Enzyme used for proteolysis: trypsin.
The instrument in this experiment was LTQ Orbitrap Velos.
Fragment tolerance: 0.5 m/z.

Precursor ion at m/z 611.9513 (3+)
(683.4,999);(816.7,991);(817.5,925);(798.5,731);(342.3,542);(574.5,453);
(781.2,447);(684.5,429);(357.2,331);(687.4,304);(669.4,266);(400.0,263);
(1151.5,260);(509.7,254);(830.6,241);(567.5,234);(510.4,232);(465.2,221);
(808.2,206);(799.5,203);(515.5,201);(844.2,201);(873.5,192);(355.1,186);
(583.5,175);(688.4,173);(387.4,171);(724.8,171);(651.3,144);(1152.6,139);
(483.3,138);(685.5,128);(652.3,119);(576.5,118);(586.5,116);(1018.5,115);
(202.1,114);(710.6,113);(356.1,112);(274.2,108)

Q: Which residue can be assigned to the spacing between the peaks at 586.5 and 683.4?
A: They sit 96.9 apart, and that matches proline (P) (residue mass 97.1).

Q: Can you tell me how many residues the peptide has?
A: A total of 16 residues.

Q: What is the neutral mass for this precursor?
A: 1832.832 Da; that is (m/z − 1.00728) times 3.

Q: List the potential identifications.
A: SNPDSWEGYDPAQLVR [secure, 99%]

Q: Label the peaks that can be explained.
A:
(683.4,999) y_6;(816.7,991) y_14²⁺;(817.5,925) ?;(798.5,731) y_7;(342.3,542) y_6²⁺;(574.5,453) y_10²⁺;
(781.2,447) b_14²⁺;(684.5,429) y_6 isotope;(357.2,331) ?;(687.4,304) b_6;(669.4,266) b_6-H2O;(400.0,263) y_7²⁺;
(1151.5,260) b_10;(509.7,254) y_9²⁺ or b_9-H2O²⁺;(830.6,241) b_15²⁺;(567.5,234) b_10-H2O²⁺;(510.4,232) ?;(465.2,221) ?;
(808.2,206) y_14-H2O²⁺;(799.5,203) y_7 isotope;(515.5,201) y_4;(844.2,201) ?;(873.5,192) b_8;(355.1,186) ?;
(583.5,175) ?;(688.4,173) b_6 isotope;(387.4,171) y_3;(724.8,171) ?;(651.3,144) b_12-H2O²⁺;(1152.6,139) b_10 isotope;
(483.3,138) b_5-H2O;(685.5,128) ?;(652.3,119) ?;(576.5,118) b_10²⁺;(586.5,116) y_5;(1018.5,115) y_9;
(202.1,114) b_2;(710.6,113) ?;(356.1,112) ?;(274.2,108) y_2

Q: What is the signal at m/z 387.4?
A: m/z 387.4: y_3, the last 3 residues (LVR), charge 1+.

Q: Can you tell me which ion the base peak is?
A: The signal at m/z 683.4 corresponds to y_6, namely the last 6 residues (PAQLVR), charge 1+.

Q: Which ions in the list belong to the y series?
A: y2, y3, y4, y5, y6, y7, y9, y10 and y14.